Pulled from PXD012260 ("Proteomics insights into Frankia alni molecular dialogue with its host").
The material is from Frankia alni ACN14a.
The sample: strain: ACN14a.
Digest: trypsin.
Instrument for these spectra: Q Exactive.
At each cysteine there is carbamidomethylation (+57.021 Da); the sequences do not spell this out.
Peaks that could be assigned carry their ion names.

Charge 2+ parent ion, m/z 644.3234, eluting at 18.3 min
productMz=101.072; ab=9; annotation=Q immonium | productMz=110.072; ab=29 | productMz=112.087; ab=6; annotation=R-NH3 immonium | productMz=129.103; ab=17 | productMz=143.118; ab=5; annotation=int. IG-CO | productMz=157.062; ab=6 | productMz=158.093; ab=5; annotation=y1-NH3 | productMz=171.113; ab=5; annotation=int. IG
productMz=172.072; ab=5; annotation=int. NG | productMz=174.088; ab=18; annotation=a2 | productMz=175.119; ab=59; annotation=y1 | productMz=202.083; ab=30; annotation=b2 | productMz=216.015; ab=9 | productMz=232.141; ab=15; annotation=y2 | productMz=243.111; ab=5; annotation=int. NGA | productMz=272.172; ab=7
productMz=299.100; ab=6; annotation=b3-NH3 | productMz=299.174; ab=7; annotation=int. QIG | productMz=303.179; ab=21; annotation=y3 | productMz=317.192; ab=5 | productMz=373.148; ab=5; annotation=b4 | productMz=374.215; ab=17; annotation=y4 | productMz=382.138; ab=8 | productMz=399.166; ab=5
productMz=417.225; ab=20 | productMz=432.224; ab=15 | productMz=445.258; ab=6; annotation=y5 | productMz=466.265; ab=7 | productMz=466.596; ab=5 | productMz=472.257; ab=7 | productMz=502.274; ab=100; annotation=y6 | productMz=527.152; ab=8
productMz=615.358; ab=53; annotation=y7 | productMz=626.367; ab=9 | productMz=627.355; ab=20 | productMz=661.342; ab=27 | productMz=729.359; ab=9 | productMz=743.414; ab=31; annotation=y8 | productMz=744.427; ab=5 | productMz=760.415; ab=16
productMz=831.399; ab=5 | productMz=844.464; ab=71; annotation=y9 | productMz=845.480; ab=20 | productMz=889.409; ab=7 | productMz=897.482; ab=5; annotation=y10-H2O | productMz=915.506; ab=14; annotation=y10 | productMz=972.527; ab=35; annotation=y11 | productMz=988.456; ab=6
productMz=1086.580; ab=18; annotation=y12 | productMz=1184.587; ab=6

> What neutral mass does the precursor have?
Evaluating 2 × (m/z − 1.00728) gives 1286.632 Da.

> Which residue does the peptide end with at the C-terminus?
Arginine (R)

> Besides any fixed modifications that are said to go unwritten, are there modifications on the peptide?
None.

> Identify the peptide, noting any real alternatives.
NSNGATQIGAAAGR
Confidence in the match: 99%
Could also be: none

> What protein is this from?
DUF4097 domain-containing protein (FRAAL2567, Q0RMN3), residues 167 to 180.